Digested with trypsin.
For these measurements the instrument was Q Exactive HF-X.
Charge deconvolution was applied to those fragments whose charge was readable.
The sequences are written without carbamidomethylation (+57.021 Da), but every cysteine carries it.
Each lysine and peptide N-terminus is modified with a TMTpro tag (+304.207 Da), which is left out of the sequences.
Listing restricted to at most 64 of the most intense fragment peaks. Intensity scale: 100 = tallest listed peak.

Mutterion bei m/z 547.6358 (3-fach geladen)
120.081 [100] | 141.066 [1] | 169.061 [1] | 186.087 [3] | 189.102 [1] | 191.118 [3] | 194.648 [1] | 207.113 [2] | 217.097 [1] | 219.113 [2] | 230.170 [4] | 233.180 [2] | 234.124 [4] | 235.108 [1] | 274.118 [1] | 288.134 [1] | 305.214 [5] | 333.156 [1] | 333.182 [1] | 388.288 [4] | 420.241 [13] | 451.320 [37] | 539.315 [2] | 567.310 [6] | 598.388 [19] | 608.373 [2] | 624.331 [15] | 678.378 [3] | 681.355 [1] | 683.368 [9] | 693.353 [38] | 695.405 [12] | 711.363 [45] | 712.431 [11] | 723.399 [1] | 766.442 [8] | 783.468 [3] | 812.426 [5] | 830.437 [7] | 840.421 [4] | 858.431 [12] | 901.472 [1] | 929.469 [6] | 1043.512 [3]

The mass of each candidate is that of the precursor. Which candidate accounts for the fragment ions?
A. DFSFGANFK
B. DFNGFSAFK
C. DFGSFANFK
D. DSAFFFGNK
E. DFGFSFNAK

DFGSFANFK, listed as C.

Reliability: almost certain
What each peak is: 120.081 [imm F] | 186.087 [int AN] | 191.118 [int FA-CO] | 207.113 [int SF-CO] | 217.097 [int SF-H2O] | 219.113 [int FA] | 235.108 [int SF] | 305.214 [tag ion] | 333.156 [int FAN] | 420.241 [b1] | 451.320 [y1] | 539.315 [a2] | 567.310 [b2] | 598.388 [y2] | 624.331 [b3] | 683.368 [a4] | 693.353 [b4-H2O] | 695.405 [y3-NH3] | 711.363 [b4] | 712.431 [y3] | 766.442 [y4-NH3] | 783.468 [y4] | 830.437 [a5] | 840.421 [b5-H2O] | 858.431 [b5] | 901.472 [a6] | 929.469 [b6] | 1043.512 [b7]